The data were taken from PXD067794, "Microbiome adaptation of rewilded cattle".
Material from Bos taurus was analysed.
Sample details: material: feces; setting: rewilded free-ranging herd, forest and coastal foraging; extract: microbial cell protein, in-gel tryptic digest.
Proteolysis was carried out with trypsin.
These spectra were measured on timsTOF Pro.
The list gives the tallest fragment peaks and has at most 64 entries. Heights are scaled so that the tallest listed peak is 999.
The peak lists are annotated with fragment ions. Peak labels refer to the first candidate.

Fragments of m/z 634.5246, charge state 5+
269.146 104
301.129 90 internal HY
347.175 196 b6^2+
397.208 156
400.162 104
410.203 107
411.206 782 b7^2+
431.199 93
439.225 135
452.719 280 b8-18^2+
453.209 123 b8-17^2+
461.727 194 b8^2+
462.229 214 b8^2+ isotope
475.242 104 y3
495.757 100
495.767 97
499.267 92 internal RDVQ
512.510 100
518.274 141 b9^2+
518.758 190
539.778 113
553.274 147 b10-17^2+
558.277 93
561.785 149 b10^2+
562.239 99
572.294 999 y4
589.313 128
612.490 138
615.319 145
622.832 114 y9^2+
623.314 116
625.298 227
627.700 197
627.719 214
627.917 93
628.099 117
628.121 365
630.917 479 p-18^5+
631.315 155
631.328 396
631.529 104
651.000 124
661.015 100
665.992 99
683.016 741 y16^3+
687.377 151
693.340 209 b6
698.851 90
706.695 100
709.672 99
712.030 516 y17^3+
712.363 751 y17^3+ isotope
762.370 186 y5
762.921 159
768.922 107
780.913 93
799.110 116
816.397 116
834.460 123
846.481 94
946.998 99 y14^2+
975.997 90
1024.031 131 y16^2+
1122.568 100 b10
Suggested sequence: GHRDVQQTLSPGDELYKIIQQW[Trp->Kynurenin]PHYR
Conf.: possible
Observed mass: 3167.587 Da